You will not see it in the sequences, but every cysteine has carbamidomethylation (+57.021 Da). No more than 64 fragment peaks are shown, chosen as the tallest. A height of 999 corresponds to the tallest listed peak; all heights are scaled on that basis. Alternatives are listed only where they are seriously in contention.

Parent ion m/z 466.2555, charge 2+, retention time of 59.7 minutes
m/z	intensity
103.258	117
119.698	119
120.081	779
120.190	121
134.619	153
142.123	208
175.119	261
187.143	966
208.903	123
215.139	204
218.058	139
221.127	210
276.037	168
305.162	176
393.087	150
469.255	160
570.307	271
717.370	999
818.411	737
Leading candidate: ITFTFFR
Match confidence: 99%
Competing matches: n/a
Mods: none
Formula: C47H66N10O10
Monoisotopic mass: 930.4963 Da
Precursor error: +0.1 ppm
Intensity explained: 75%
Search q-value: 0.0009
Protein: Cubilin (CUBN, O60494)
Position in protein: 514-520
Stretches of unproven order: none
Peak identities: {"120.08": "imm F", "175.12": "y1", "187.14": "a2", "215.14": "b2", "305.16": "y2-NH3", "469.26": "y3", "570.31": "y4", "717.37": "y5", "818.41": "y6"}

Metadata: Organism(s): Homo sapiens. Conditions of this sample: run type: fraction series; material: kidney cortex biopsy, pooled; fraction: gel slice 01. The digest was prepared with trypsin. MS/MS acquired on Q Exactive HF.